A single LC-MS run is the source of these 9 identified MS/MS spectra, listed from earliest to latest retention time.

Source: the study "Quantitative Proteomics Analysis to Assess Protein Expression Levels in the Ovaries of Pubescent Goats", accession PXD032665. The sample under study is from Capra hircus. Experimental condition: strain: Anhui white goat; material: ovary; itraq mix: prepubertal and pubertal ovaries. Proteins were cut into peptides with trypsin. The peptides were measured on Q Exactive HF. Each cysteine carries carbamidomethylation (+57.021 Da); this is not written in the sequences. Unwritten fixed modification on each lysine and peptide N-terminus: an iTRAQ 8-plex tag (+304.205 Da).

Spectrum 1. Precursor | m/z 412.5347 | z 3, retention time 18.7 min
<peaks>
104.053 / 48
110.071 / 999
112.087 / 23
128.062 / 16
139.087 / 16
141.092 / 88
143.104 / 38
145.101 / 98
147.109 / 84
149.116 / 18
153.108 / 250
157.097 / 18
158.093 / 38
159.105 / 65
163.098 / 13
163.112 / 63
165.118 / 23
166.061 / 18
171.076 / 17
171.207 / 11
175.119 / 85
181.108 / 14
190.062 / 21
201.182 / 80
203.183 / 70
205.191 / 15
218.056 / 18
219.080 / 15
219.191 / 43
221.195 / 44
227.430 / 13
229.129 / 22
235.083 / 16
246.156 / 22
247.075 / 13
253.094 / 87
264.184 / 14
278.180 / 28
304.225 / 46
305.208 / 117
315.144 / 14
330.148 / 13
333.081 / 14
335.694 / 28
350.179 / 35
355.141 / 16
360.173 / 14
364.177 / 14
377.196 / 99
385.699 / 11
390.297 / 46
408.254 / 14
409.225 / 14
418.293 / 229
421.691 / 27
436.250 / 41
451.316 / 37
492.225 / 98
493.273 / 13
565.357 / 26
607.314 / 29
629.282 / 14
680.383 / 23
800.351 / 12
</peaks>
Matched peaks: {"175.119": "y_1", "246.156": "y_2", "377.196": "y_3", "492.225": "y_4", "629.282": "y_5", "315.144": "y_5(2+)", "800.351": "y_7", "436.250": "b_1", "493.273": "b_2", "607.314": "b_3", "158.093": "y_1-NH3", "229.129": "y_2-NH3", "360.173": "y_3-NH3", "364.177": "b_4-NH3(2+)", "421.691": "b_5-NH3(2+)", "408.254": "a_1", "219.080": "int. DM-CO", "247.075": "int. DM", "253.094": "int. HD", "104.053": "immonium M", "110.071": "immonium H", "112.087": "immonium R-NH3"}
Peptide: MGNHDMAR, 0.99
PTMs: only the fixed ones | Formula: C42[13C]7H82N17[15N]O15S2 | Cleavages seen: 7 of 7

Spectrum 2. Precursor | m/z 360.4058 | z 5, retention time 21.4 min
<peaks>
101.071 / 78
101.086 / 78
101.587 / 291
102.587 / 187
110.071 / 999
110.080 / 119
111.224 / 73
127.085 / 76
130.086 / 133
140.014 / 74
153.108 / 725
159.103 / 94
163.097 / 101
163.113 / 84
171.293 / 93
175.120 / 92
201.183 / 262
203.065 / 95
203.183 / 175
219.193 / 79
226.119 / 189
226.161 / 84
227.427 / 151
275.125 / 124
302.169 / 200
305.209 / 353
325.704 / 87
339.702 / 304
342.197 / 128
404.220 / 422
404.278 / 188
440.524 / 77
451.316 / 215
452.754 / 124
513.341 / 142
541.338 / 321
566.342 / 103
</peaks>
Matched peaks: {"451.316": "y_1", "226.161": "y_1(2+)", "566.342": "y_2", "404.278": "b_1", "541.338": "b_2", "339.702": "b_3(2+)", "404.220": "b_4(2+)", "452.754": "b_5(2+)", "302.169": "b_5(3+)", "513.341": "a_2", "203.065": "int. SD", "226.119": "int. PQ", "275.125": "int. HH", "101.071": "immonium Q", "110.071": "immonium H", "305.209": "whole tag"}
Peptide: VHHEPQLSDK, 0.99
PTMs: only the fixed ones | Formula: C65[13C]14H128N22[15N]2O23 | Cleavages seen: 7 of 9

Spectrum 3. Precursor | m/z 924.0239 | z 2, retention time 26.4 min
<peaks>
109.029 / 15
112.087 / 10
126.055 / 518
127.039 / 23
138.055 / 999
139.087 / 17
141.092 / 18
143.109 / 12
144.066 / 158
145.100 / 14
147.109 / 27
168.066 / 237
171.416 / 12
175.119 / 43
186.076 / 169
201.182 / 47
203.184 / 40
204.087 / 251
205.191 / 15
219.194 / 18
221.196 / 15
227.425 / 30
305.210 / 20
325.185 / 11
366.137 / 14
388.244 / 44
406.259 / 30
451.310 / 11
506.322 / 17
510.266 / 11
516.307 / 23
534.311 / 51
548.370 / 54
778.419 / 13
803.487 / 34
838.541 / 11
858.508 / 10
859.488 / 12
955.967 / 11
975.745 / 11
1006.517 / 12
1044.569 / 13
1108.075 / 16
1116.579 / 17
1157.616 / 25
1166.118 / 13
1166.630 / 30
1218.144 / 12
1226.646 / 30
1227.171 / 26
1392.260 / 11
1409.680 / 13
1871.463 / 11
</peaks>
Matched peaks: {"451.310": "y_1", "548.370": "y_2", "803.487": "y_5", "406.259": "b_1", "534.311": "b_2", "858.508": "b_5", "1044.569": "b_7", "516.307": "b_2-H2O", "506.322": "a_2", "305.210": "whole tag"}
Peptide: TQPVQGEPSAPK, 0.90
PTMs: only the fixed ones | Formula: C67[13C]14H135N21[15N]2O25 | Cleavages seen: 6 of 11

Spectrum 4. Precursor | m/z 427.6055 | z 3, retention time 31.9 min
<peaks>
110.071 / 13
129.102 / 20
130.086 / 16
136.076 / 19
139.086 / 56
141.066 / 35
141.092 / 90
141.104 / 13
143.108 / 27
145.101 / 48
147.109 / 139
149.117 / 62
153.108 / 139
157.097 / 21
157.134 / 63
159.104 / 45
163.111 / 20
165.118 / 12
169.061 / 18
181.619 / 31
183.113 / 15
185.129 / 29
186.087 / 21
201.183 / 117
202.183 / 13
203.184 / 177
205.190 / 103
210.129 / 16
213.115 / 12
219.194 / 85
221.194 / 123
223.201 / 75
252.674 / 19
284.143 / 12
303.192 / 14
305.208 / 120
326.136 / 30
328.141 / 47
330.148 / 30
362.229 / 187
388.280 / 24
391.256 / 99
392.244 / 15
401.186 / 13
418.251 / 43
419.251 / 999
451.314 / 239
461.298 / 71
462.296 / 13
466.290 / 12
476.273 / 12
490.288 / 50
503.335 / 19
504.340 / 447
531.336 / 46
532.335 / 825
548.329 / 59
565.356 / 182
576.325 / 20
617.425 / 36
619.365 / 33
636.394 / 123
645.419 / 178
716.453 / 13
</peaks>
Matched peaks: {"451.314": "y_1", "565.356": "y_2", "636.394": "y_3", "362.229": "b_1", "419.251": "b_2", "532.335": "b_3", "645.419": "b_4", "716.453": "b_5", "548.329": "y_2-NH3", "619.365": "y_3-NH3", "391.256": "a_2", "504.340": "a_3", "617.425": "a_4", "186.087": "int. AN", "305.208": "whole tag"}
Peptide: GGILANK, 0.99
PTMs: only the fixed ones | Formula: C43[13C]14H101N15[15N]2O15 | Cleavages seen: 6 of 6

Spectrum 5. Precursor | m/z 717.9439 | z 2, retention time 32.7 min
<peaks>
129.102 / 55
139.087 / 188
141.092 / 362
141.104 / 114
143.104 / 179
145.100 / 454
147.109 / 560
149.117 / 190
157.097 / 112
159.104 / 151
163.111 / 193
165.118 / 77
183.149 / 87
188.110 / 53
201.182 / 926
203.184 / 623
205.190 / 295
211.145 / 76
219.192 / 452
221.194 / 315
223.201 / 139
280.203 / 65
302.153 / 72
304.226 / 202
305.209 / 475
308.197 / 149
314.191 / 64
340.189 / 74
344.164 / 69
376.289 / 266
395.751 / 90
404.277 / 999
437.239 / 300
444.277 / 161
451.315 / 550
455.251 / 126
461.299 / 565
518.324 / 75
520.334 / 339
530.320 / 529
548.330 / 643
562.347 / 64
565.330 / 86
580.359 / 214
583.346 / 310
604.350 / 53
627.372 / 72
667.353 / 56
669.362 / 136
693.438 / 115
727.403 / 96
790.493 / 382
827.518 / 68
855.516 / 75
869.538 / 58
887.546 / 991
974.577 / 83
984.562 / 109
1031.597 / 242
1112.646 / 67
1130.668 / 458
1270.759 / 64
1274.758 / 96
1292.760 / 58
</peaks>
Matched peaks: {"451.315": "y_1", "580.359": "y_2", "693.438": "y_3", "790.493": "y_4", "395.751": "y_4(2+)", "887.546": "y_5", "444.277": "y_5(2+)", "974.577": "y_6", "1031.597": "y_7", "404.277": "b_1", "461.299": "b_2", "548.330": "b_3", "855.516": "b_6", "984.562": "b_7", "562.347": "y_2-H2O", "869.538": "y_5-H2O", "530.320": "b_3-H2O", "627.372": "b_4-H2O", "376.289": "a_1", "520.334": "a_3", "827.518": "a_6", "183.149": "int. PL-CO", "211.145": "int. PL", "308.197": "int. PPL", "437.239": "int. PPLE", "305.209": "whole tag"}
Peptide: VGSPPLEK, 0.99
PTMs: only the fixed ones | Formula: C51[13C]14H111N15[15N]2O18 | Cleavages seen: 7 of 7

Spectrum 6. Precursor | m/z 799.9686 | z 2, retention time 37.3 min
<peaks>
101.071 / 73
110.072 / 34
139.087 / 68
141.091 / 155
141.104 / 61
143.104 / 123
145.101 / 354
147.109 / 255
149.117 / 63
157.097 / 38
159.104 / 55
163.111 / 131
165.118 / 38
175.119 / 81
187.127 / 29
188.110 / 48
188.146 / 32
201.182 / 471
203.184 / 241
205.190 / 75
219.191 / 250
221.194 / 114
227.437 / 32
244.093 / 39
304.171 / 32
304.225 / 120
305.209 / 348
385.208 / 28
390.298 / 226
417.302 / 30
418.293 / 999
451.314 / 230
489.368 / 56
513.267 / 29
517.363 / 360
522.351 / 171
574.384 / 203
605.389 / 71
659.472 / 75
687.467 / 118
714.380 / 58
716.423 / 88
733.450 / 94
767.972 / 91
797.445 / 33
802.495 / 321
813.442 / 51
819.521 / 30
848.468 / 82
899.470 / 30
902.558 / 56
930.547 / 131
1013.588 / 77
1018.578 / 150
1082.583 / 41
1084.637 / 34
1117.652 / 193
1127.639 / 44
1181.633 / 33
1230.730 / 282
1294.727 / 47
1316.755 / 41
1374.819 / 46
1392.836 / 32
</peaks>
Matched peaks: {"451.314": "y_1", "522.351": "y_2", "797.445": "y_4", "1082.583": "y_7", "1181.633": "y_8", "418.293": "b_1", "517.363": "b_2", "574.384": "b_3", "687.467": "b_4", "802.495": "b_5", "930.547": "b_6", "605.389": "y_3-CH4SO", "733.450": "y_4-CH4SO", "848.468": "y_5-CH4SO", "1018.578": "y_7-CH4SO", "1117.652": "y_8-CH4SO", "1013.588": "b_7-CH4SO", "390.298": "a_1", "489.368": "a_2", "659.472": "a_4", "902.558": "a_6", "767.972": "parent-CH4SO(2+)", "385.208": "int. VGLD", "101.071": "immonium Q", "305.209": "whole tag"}
Peptide: IVGLDQM[Oxidation]AK, 0.99
PTMs: oxidation on M7 | Formula: C56[13C]14H123N17[15N]2O20S | Cleavages seen: 8 of 8

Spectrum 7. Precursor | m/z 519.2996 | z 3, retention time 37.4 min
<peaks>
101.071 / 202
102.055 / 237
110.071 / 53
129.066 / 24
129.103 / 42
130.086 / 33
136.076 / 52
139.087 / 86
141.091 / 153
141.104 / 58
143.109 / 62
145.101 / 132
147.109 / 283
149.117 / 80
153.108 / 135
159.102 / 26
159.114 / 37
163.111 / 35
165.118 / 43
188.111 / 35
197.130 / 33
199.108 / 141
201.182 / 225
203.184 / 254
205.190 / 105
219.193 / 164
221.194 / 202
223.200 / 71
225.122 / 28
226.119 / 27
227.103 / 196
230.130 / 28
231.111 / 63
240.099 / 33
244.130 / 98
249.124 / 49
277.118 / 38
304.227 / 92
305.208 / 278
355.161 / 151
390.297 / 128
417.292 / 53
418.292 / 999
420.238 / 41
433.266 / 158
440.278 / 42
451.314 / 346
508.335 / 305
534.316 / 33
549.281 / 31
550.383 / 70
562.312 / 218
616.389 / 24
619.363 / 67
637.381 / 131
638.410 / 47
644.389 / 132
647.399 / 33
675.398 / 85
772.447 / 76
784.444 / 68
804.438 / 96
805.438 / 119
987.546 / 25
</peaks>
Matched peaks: {"451.314": "y_1", "508.335": "y_2", "637.381": "y_3", "784.444": "y_4", "418.292": "b_1", "644.389": "b_3", "772.447": "b_4", "619.363": "y_3-H2O", "390.297": "a_1", "616.389": "a_3", "355.161": "int. PEQ", "101.071": "immonium Q", "102.055": "immonium E", "305.208": "whole tag"}
Peptide: LPEQFEGK, 0.99
PTMs: only the fixed ones | Formula: C57[13C]14H114N16[15N]2O20 | Cleavages seen: 6 of 7

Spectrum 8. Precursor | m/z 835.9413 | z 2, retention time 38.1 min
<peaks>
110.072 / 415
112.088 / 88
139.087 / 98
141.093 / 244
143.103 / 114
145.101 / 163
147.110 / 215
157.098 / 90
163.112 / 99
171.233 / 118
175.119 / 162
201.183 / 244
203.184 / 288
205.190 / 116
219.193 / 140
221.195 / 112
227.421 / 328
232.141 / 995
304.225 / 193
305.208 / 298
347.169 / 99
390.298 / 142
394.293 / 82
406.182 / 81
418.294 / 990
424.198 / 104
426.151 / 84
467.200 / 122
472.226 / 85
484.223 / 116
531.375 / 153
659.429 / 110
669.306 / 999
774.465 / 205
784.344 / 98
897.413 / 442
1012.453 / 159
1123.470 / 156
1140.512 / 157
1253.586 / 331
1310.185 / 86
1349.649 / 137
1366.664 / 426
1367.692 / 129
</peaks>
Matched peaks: {"175.119": "y_1", "232.141": "y_2", "347.169": "y_3", "484.223": "y_4", "669.306": "y_6", "784.344": "y_7", "897.413": "y_8", "1012.453": "y_9", "1140.512": "y_10", "1253.586": "y_11", "418.294": "b_1", "531.375": "b_2", "659.429": "b_3", "774.465": "b_4", "467.200": "y_4-NH3", "1123.470": "y_10-NH3", "390.298": "a_1", "110.072": "immonium H", "112.088": "immonium R-NH3"}
Peptide: LIQDLDANHDGR, 0.99
PTMs: only the fixed ones | Formula: C63[13C]7H115N22[15N]O24 | Cleavages seen: 10 of 11

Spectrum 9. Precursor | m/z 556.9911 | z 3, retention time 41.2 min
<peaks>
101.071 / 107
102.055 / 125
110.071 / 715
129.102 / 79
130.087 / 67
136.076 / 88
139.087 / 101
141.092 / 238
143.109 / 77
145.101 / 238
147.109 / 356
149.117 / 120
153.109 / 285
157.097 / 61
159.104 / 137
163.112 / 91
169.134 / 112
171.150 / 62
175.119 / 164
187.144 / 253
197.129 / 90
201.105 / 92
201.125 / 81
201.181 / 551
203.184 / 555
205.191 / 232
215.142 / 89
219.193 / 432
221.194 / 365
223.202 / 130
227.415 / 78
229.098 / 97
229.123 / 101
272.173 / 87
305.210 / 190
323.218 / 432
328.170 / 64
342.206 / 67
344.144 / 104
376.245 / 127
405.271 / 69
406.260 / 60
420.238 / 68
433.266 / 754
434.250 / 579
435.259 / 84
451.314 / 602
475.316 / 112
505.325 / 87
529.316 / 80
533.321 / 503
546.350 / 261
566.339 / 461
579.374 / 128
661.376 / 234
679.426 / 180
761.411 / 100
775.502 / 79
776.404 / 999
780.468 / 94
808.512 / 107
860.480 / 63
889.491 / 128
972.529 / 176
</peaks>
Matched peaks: {"451.314": "y_1", "566.339": "y_2", "679.426": "y_3", "780.468": "y_4", "433.266": "b_1", "546.350": "b_2", "661.376": "b_3", "776.404": "b_4", "889.491": "b_5", "972.529": "b_6-H2O", "405.271": "a_1", "344.144": "int. LDD", "101.071": "immonium Q", "305.210": "whole tag"}
Peptide: QLDDLTLDK, 0.99
PTMs: only the fixed ones | Formula: C59[13C]14H125N17[15N]2O24 | Cleavages seen: 8 of 8